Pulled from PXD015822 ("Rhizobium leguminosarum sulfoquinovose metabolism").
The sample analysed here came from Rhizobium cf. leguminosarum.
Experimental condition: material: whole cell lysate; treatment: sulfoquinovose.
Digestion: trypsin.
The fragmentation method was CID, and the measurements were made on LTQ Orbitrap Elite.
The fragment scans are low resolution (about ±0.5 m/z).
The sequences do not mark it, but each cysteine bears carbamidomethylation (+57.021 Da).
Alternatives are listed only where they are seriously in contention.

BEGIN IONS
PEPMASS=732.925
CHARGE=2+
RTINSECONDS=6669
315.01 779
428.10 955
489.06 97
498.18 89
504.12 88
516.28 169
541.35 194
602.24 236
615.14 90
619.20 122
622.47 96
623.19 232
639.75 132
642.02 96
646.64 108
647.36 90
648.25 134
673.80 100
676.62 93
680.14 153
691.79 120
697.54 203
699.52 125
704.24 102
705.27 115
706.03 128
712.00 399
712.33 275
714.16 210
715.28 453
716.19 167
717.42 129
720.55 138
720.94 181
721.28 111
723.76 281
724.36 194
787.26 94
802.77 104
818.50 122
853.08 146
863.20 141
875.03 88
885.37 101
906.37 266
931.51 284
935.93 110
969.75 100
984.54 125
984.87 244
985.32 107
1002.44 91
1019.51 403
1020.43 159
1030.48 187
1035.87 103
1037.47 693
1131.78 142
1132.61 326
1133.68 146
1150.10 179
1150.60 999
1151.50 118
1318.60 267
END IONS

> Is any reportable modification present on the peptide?
None.

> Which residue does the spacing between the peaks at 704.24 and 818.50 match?
Difference 114.26, in line with asparagine (N) (residue mass 114.04).

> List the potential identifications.
SVFTVLNYLLPAK (firm, 99%)

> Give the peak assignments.
y3 = 315.01, y4 = 428.10, b5-18 or y9^2 = 516.28, y5 = 541.35, y11^2 = 639.75, b6 = 647.36, y6 = 704.24, precursor-18^2 = 723.76, y7 = 818.50, b8-18 = 906.37, y8 = 931.51, b9-18 = 1019.51, y9 = 1030.48, b9 = 1037.47, b10-18 = 1132.61, b10-18 isotope = 1133.68, b10 = 1150.60, b10 isotope = 1151.50, b12 = 1318.60

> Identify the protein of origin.
Phosphoenolpyruvate carboxykinase (ATP) (pckA, B5ZV86, Rhizobium leguminosarum), residues 202 to 214; number of other genes with the same peptide: 1.